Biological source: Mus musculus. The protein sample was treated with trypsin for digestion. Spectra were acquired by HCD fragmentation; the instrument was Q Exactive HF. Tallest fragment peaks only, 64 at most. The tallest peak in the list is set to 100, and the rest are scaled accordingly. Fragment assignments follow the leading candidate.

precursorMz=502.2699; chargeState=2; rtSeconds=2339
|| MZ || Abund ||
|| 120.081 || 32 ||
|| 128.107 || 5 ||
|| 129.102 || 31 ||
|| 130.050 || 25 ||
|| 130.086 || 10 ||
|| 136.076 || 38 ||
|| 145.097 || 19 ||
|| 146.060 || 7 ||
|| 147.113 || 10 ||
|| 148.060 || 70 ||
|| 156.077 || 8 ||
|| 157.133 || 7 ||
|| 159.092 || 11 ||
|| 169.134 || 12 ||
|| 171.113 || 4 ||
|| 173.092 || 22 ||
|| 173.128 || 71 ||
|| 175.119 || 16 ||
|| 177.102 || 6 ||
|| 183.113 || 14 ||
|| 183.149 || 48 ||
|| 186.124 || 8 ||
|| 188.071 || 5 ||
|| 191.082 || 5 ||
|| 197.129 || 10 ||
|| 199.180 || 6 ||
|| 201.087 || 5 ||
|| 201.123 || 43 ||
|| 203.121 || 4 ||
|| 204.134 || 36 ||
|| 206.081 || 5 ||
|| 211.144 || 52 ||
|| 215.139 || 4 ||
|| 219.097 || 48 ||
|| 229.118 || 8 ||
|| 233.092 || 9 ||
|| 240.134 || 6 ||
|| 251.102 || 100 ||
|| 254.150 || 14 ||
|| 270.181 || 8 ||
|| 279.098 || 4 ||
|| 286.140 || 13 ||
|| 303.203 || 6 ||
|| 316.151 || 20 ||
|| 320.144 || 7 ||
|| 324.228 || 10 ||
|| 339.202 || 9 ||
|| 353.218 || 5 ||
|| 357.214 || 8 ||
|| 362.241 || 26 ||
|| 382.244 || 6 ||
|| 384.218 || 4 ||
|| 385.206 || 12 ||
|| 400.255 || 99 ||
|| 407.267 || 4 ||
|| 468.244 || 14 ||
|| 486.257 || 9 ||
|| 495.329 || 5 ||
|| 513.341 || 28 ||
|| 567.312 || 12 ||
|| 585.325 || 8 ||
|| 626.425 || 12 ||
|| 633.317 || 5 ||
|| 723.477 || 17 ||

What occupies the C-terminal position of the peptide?
Glutamate, symbol E.

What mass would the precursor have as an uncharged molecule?
Evaluating 2 × (m/z − 1.00728) gives 1002.525 Da.

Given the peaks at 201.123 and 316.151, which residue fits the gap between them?
A gap of 115.028 fits aspartate (D), residue mass 115.027.

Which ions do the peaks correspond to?
148.060,y1 +E
219.097,y2 +A
320.144,y3 +T
201.123,b2 +TV
316.151,b3 +D
486.257,b5 +IG
585.325,b6 +V
130.050,y1-H2O
201.087,y2-H2O
183.113,b2-H2O
468.244,b5-H2O
567.312,b6-H2O
173.128,a2
270.181,int(IGV)
286.140,int(DIG)
357.214,int(GVVT)
385.206,int(VDIG)

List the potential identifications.
TVDIGVVTAE
ID confidence: secure, 99%

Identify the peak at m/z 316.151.
m/z 316.151 is identified as b3, representing the first 3 residues (TVD), charge 1+.

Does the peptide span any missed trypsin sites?
No missed cleavages.